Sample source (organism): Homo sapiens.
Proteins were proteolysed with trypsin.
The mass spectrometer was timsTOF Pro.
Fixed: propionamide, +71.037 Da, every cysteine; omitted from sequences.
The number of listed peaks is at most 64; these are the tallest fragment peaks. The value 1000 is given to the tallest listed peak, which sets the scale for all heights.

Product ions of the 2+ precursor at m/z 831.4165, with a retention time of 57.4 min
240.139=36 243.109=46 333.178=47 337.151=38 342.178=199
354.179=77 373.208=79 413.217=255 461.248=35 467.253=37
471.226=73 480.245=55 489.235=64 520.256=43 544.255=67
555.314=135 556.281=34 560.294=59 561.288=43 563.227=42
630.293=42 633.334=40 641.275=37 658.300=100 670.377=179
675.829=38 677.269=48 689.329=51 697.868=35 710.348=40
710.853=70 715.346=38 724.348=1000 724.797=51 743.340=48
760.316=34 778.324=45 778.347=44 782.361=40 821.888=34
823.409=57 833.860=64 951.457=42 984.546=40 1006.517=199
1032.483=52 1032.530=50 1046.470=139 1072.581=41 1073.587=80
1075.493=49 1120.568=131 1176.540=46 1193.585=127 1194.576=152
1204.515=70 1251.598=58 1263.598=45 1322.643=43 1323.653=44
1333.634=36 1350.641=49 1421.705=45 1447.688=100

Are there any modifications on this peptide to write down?
None.

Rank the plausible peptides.
TLPSGCFNTPSIEKP (99%)

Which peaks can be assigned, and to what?
y3 = 373.208, y5-H2O = 555.314, internal PSGCF = 563.227, b6 = 630.293, y6 = 670.377, y12 2+ = 675.829, internal PSGCFN = 677.269, y13-H2O 2+ = 715.346, y13 2+ = 724.348, y9 = 1032.530, b11 = 1176.540, y11 = 1263.598, y12 = 1350.641, y13 = 1447.688
Likely co-fragmented peptide: NQVAMNPTNTIFDAK/2 at m/z 832.41, with b2 = 243.109, y3 = 333.178, b3 = 342.178, b4 = 413.217, y4 = 480.245, b5 = 544.255, b6 = 658.300, y9 = 1006.517, y10 = 1120.568, y11 = 1251.598, y12 = 1322.643, y13 = 1421.705